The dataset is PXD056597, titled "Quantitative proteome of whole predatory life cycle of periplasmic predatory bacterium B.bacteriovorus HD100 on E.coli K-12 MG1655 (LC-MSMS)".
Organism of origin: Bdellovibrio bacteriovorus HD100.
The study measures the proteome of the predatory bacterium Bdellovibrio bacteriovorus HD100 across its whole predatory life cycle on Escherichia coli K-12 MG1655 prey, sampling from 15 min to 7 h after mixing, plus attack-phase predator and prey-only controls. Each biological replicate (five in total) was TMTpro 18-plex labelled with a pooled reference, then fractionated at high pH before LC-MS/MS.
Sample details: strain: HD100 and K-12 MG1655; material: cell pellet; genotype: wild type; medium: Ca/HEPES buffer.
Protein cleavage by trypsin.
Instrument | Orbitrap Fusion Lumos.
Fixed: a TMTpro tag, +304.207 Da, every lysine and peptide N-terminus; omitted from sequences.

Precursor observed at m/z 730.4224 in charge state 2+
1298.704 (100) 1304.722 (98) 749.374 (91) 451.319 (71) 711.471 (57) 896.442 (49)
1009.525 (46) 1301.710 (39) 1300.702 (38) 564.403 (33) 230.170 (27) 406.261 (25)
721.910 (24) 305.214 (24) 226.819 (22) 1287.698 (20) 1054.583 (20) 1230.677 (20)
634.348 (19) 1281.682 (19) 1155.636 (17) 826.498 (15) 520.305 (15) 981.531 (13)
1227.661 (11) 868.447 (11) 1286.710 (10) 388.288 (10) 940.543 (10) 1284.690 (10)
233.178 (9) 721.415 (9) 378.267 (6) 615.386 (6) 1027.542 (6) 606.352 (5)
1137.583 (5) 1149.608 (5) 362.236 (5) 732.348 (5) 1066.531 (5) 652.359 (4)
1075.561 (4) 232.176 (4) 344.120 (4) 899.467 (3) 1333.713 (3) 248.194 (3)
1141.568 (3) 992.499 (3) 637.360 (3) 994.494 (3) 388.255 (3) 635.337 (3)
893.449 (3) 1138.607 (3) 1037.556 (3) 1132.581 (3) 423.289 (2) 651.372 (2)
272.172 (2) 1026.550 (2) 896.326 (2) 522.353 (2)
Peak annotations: y1 (451.32); y2 (564.40); y3 (711.47); y4 (826.50); y5 (940.54); y6 (1054.58); b1 (406.26); b2 (520.31); b3 (634.35); b4 (749.37); b5 (896.44); b6 (1009.53); y6-NH3 (1037.56); b4-NH3 (732.35); b6-NH3 (992.50); a1 (378.27); a3 (606.35); a5 (868.45); a6 (981.53); prec-H2O^2+ (721.42); prec-NH3^2+ (721.91); int NND (344.12); intact tag (305.21)
Leading candidate: TNNDFLK
P(correct): 0.99
Elemental formula: C53[13C]14H108N12[15N]4O19; Matched intensity: 51%; Bonds covered: 6 of 6; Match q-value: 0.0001; Protein's organism: Bdellovibrio bacteriovorus; Residues the ladder does not order: none